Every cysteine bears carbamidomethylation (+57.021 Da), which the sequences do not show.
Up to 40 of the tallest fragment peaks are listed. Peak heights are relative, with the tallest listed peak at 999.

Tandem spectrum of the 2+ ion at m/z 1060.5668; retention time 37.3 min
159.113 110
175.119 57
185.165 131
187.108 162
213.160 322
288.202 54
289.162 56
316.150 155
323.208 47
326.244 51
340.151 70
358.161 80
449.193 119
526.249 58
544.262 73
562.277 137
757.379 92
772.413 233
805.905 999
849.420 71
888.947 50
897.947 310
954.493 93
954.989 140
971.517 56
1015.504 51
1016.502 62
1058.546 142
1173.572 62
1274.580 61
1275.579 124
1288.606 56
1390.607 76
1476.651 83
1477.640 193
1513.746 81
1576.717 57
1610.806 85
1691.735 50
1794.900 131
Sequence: VIIPSPPKDDSPQLSEELR (firm, 99%)
Theoretical neutral mass: 2119.1161 Da
Precursor mass error: +1.4 ppm
Measured neutral mass: 2119.119 Da
Stretches of unproven order: V1-I2, P7-K8, P12-E17
Annotated peaks: y1 = 175.119; y2 = 288.202; y8 = 971.517; y9 = 1058.546; y10 = 1173.572; y11 = 1288.606; y13 = 1513.746; y13^2 = 757.379; y14 = 1610.806; y14^2 = 805.905; y15^2 = 849.420; y16 = 1794.900; y16^2 = 897.947; y17^2 = 954.493; b2 = 213.160; b3 = 326.244; y16-H2O^2 = 888.947; a2 = 185.165; int(PPK) = 323.208; y17^2 iso1 = 954.989
Apparently also in the isolation window: SVELDVSDGSDNEPILCNR [z=2] - b2 = 187.108; y2 = 289.162; b3 = 316.150; y3 = 449.193; b5 = 544.262; y4 = 562.277; y6 = 772.413; y8 = 1015.504; y11 = 1274.580

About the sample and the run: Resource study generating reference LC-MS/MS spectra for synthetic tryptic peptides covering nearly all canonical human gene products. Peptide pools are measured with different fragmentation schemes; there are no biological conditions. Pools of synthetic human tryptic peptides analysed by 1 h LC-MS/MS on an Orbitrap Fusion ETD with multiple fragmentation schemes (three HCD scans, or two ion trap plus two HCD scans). Experimental condition: run type: standard. Fragmentation | HCD. Material: synthetic peptides.